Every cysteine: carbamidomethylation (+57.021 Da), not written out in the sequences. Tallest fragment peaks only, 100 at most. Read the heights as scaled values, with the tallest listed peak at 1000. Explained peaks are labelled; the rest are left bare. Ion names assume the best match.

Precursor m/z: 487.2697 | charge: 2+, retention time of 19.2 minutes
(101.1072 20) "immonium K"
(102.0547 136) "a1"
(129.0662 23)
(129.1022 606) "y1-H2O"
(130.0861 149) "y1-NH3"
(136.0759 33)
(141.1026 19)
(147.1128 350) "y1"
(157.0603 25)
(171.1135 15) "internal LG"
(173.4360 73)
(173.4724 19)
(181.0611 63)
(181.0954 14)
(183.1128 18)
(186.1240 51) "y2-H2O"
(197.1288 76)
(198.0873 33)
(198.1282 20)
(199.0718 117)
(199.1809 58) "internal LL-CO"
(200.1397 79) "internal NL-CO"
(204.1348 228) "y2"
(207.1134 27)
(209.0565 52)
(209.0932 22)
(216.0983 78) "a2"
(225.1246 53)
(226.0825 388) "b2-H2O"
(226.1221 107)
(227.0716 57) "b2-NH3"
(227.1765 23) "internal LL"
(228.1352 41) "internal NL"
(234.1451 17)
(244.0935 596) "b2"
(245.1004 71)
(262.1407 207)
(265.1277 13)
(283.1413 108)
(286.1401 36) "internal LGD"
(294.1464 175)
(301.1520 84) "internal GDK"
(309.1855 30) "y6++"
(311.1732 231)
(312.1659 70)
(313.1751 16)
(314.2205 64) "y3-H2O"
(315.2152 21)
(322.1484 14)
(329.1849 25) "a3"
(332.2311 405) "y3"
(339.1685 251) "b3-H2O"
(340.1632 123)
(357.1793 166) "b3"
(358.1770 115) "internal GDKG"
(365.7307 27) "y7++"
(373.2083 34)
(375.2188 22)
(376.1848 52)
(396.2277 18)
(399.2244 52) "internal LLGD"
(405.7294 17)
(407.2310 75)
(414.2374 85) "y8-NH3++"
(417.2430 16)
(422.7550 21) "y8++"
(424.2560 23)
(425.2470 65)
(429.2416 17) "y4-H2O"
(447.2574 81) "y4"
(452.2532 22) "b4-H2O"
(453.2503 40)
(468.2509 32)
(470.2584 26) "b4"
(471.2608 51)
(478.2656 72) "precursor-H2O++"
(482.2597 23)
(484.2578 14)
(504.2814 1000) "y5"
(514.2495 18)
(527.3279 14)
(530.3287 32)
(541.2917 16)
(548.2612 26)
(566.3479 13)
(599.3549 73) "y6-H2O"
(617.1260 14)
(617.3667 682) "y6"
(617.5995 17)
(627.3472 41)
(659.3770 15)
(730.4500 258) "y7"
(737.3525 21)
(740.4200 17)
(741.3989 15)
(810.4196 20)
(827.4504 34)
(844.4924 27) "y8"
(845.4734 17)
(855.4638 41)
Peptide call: ENLLGDKGK
Reliability: secure, 99%
Formula: C41H72N12O15
Share of listed intensity explained: 71%
Bonds covered: 8 of 8
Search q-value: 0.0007
Order taken from the database: none

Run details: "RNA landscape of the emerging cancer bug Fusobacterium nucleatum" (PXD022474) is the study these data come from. Taxon: Fusobacterium nucleatum subsp. nucleatum ATCC 23726. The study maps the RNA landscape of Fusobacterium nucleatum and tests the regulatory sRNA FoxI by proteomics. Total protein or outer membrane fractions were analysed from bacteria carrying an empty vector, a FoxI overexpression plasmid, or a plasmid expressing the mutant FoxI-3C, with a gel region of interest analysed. The sample: strain: ATCC 23726. Enzyme used for proteolysis: trypsin. Instrument used: Orbitrap Fusion. Fragmentation used: HCD.